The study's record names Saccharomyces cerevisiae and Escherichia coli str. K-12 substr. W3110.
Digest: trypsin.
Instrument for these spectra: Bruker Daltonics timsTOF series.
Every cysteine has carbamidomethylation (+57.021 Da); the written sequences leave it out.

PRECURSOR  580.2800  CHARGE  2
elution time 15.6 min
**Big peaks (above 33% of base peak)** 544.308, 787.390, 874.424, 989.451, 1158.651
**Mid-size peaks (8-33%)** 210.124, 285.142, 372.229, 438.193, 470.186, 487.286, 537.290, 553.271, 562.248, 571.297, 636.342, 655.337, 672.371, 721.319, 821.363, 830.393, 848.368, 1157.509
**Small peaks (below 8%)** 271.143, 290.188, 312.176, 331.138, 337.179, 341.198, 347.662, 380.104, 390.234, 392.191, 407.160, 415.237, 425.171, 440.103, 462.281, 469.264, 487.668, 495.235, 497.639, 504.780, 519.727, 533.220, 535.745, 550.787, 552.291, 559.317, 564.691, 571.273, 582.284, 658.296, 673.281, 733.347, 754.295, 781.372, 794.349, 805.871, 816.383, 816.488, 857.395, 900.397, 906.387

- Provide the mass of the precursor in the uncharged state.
  The value is 1158.545 Da, the product of (m/z − 1.00728) and 2.

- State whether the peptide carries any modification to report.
  No, nothing to report.

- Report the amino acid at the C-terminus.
  The residue is lysine (K).

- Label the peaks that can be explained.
  390.23 is y4 | 470.19 is b5-H2O | 487.29 is y5 | 544.31 is y6 | 571.27 is precursor-H2O^2 | 655.34 is y7-NH3 | 672.37 is y7 | 673.28 is b7 | 787.39 is y8 | 857.40 is y9-NH3 | 874.42 is y9 | 989.45 is y10

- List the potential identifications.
  #1 GLDSDQGPTAAK - 0.99

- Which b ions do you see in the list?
  b7.